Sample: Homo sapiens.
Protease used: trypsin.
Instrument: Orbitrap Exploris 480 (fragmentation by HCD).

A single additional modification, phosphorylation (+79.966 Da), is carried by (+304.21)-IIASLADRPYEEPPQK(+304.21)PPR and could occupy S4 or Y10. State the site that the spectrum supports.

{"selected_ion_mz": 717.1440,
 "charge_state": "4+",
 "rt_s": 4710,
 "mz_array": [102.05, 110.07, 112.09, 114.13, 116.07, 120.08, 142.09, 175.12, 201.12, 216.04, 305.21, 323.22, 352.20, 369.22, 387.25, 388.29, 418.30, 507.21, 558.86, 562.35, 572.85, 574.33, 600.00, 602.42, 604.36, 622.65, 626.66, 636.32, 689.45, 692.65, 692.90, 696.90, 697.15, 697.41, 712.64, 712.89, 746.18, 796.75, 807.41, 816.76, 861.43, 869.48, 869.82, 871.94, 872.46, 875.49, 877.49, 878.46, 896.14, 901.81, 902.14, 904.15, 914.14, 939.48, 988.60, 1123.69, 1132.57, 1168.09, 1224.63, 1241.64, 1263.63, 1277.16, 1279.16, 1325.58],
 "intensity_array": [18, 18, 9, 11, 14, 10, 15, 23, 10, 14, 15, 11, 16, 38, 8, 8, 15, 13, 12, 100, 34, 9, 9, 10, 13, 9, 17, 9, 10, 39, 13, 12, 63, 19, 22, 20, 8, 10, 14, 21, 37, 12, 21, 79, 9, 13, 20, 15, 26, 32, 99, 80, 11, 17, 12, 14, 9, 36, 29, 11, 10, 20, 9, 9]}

Localization to Y10 is in line with b(8)++ at 572.85, y(12)+++ at 626.66 and y(11)++ at 861.43; localization to S4 is not. The modified residue is Y10: (+304.21)-IIASLADRPY(+79.97)EEPPQK(+304.21)PPR.

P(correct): 0.99
Ion assignments: 102.05: immonium E; 112.09: immonium R-NH3; 175.12: y(1); 201.12: int SL; 216.04: immonium Y(ph); 305.21: cleaved tag; 352.20: y(3)-NH3; 369.22: y(3); 418.30: b(1); 562.35: y(7)++; 572.85: b(8)++; 602.42: b(3); 626.66: y(12)+++; 689.45: b(4); 692.65: parent-H3PO4++++; 692.90: parent-H3PO4++++ isotope; 712.64: parent-H2O++++; 712.89: parent-NH3++++; 807.41: b(11)++; 816.76: y(18)+++; 861.43: y(11)++; 871.94: b(12)++; 939.48: y(12)++; 988.60: b(7); 1123.69: y(7); 1132.57: y(16)++; 1168.09: y(17)++; 1224.63: y(18)++